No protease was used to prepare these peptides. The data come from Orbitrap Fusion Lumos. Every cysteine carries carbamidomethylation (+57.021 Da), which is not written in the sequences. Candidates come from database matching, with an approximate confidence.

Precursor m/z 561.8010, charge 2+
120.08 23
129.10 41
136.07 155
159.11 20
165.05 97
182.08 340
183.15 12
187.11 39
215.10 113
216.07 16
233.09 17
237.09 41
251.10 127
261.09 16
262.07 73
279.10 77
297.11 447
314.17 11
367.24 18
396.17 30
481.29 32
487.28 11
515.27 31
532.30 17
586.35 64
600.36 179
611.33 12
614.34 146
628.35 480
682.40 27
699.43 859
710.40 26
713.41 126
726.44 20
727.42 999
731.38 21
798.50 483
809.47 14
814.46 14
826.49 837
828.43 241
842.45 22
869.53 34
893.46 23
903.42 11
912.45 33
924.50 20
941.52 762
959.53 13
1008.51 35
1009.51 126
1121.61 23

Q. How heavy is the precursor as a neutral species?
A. 1121.587 Da, the result of (m/z minus 1.00728) times 2.

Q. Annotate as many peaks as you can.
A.
120.08 → imm F
136.07 → imm Y
182.08 → y1
183.15 → a2
187.11 → internal-VD-CO
215.10 → internal-VD
279.10 → y2-H2O
297.11 → y2
314.17 → internal-VVD
367.24 → b3
396.17 → y3
481.29 → b4
515.27 → internal-PRNF
600.36 → a5
611.33 → b5-NH3
614.34 → internal-PRNFV
628.35 → b5
699.43 → a6
710.40 → b6-NH3
713.41 → internal-PRNFVV
727.42 → b6
798.50 → a7
809.47 → b7-NH3
826.49 → b7
912.45 → y7
924.50 → b8-NH3
941.52 → b8
1009.51 → y8

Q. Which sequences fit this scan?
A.
* LPRNFVVDY | confident

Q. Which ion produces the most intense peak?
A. m/z 727.42 is assigned as b6, that is, the first 6 residues (LPRNFV), charge 1+.

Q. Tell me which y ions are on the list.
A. y1, y2, y3, y7 and y8.

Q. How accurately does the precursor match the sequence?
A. Compared with the calculated m/z (561.8007), the error amounts to +0.4 ppm.